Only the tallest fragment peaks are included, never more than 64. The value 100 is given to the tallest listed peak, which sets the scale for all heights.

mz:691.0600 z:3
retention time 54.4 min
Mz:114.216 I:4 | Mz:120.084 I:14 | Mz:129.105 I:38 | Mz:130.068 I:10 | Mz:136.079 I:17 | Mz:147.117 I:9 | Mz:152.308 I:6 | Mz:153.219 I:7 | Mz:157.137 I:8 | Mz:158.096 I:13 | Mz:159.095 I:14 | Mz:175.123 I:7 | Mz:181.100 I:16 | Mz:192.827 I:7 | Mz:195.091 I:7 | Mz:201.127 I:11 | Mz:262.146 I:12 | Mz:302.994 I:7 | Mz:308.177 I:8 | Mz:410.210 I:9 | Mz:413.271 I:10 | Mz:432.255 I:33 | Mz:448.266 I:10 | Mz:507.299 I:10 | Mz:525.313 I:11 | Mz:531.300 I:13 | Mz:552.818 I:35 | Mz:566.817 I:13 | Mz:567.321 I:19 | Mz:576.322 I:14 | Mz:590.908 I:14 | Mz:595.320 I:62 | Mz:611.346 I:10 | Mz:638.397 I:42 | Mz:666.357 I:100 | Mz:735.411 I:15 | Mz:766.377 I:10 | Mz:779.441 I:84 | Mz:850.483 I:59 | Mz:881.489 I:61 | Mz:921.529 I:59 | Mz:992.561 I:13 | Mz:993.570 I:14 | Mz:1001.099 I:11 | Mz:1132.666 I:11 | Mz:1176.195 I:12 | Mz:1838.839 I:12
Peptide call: [+43.0058]-VLRIINEPTAAAIAYGLDK
Reliability: 0.60
Other contenders: something unlisted 0.40
Observed mass: 2070.158 Da
Fragment ions: y1-H2O (129.105), Y immonium (136.079), y1 (147.117), y2 (262.146), y4 (432.255), PTAAAI internal (525.313), b10-NH3++ (567.321), y5 (595.320), y6 (666.357), y7 (779.441), y8 (850.483), y9 (921.529), y10 (992.561), y10 isotope (993.570), b10-H2O (1132.666)

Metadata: Sample origin: Homo sapiens. Fragmentation by HCD.